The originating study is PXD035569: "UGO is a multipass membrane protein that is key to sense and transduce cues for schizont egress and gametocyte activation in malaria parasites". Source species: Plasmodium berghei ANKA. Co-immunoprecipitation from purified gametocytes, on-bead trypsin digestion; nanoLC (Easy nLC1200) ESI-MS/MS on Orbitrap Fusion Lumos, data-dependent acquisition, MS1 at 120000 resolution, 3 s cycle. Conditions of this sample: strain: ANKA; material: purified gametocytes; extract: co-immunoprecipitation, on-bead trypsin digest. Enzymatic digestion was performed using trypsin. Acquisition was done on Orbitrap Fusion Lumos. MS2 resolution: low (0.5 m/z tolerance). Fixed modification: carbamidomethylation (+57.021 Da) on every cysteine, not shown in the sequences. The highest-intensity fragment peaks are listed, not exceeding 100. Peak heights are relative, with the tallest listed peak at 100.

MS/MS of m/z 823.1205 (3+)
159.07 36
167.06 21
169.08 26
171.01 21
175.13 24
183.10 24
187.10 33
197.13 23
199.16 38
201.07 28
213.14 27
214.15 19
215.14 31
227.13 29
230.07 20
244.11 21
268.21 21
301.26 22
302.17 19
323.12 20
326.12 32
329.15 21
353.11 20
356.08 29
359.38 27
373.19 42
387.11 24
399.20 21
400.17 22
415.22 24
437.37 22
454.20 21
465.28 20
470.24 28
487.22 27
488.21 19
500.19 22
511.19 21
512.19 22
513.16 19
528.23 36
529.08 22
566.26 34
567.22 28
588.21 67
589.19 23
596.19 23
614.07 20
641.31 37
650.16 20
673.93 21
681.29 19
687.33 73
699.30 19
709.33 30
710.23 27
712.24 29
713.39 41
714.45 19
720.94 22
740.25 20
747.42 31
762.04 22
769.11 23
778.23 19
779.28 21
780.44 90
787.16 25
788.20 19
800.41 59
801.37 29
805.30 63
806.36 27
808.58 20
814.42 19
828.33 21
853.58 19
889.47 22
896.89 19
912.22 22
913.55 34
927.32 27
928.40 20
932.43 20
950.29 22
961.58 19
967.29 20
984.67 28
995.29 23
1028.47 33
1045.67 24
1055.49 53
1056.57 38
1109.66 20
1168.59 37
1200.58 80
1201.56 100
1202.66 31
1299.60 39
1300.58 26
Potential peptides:
#1 LTEAIGKDVQIVGDDLLVTNPTR | secure, 99%
Precursor error: +2.7 ppm; Intensity explained: 33%; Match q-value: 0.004; Source protein: Enolase (ENO, A0A509AQ68); Position in protein: 318-340; Protein's organism: Plasmodium berghei; Neutral mass: 2466.340 Da; Order taken from the database: L1-T2, E3-A4, G6-K7, V9-Q10, G13-D14, P21-T22
Fragment annotation:
175.13 y1
187.10 a2
215.14 b2
244.11 y4++
326.12 b3-H2O
373.19 y3
415.22 b4
487.22 y4
528.23 b5
588.21 y5
589.19 y5 isotope
687.33 y6
713.39 b7
714.45 b7 isotope
800.41 y7
801.37 y7 isotope
828.33 b8
913.55 y8
1028.47 y9
1055.49 b10
1056.57 b10 isotope
1168.59 b11
1200.58 y11
1299.60 y12
1300.58 y12 isotope